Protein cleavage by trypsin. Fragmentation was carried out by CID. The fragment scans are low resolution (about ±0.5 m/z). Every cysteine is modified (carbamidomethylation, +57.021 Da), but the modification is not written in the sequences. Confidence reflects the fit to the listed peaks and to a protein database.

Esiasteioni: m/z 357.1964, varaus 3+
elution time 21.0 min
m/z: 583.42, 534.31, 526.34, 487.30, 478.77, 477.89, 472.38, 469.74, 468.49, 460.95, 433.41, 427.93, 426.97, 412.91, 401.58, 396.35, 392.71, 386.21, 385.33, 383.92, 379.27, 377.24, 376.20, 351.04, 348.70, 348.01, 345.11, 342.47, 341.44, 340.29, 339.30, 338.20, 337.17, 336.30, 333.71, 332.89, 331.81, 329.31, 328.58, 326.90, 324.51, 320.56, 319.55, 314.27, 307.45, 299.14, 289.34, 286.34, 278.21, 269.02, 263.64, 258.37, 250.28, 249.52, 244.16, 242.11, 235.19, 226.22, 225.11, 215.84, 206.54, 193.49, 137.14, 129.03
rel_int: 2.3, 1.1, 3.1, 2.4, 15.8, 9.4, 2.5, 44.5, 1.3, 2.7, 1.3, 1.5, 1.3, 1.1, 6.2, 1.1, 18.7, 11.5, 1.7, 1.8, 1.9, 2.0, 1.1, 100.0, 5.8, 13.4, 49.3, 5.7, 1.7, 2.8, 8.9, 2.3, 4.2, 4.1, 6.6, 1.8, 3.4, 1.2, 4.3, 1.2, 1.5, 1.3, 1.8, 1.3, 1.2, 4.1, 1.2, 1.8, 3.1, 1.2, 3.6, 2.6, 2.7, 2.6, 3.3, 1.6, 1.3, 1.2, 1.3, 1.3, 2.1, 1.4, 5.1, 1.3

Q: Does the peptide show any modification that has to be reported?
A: Yes, it is modified: a heavy SILAC label on K2 and a heavy SILAC label on R9.

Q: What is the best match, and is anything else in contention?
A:
1. IK(+8)EFGTSNR(+10), confident

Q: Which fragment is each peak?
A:
244.16,y4²⁺
250.28,b2
299.14,y2
386.21,y3
469.74,y8-H2O²⁺
478.77,y8²⁺
487.30,y4
526.34,b4
583.42,b5

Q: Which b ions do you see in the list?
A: b2, b4 and b5.

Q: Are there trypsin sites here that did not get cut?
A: It has none.

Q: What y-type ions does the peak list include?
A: y2, y3, y4 and y8.

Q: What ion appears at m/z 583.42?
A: For m/z 583.42, the assignment is b5: the first 5 residues (IKEFG), charge 1+.